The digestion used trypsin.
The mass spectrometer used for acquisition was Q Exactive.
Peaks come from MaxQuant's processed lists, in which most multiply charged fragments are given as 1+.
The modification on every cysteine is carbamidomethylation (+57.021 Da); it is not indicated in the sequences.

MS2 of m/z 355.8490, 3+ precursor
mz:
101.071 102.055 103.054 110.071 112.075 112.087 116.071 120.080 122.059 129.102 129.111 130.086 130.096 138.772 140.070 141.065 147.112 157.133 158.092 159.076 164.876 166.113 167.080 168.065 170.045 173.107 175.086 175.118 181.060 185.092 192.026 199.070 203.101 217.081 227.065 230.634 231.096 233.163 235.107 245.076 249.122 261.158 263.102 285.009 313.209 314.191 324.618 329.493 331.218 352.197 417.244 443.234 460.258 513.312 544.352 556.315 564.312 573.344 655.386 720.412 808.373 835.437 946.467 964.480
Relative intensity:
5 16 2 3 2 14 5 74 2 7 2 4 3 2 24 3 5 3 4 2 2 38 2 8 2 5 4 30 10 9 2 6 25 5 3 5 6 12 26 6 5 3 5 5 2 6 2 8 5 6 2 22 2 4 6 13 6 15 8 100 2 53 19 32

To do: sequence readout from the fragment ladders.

The precursor appears at m/z 355.8490 with charge 3+; its neutral mass is 1064.525 Da.

y ladder (C-terminus first), start = water + proton (19.018):
y1 175.118: +156.100 = R
y2 331.218: +156.100 = R
y3 460.258: +129.040 = E
y4 573.344: +113.086 = L/I
y5 720.412: +147.068 = F
y6 835.437: +115.025 = D
y7 964.480: +129.043 = E
From the final y ion to the full peptide (MH+): 101.05 = T

The matched peptide reads TEDFLERR and has a calculated mass of 1064.525 Da. The steps do not tell L from I, so the letters chosen there are not shown by the ladders.

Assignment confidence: high
Identified fragments: 102.06 [imm(E)], 112.09 [imm(R-NH3)], 120.08 [imm(F)], 129.11 [imm(R)], 158.09 [y1-NH3], 166.11 [y2^2], 175.12 [y1], 203.10 [a2], 217.08 [int. ED-CO], 227.07 [int. ED-H2O], 230.63 [y3^2], 231.10 [b2], 233.16 [int. FL-CO], 235.11 [int. DF-CO], 245.08 [int. ED], 261.16 [int. FL], 263.10 [int. DF], 313.21 [y2-H2O], 314.19 [y2-NH3], 331.22 [y2], 352.20 [y5-NH3^2], 443.23 [y3-NH3], 460.26 [y3], 556.32 [y4-NH3], 573.34 [y4], 720.41 [y5], 835.44 [y6], 946.47 [y7-H2O], 964.48 [y7]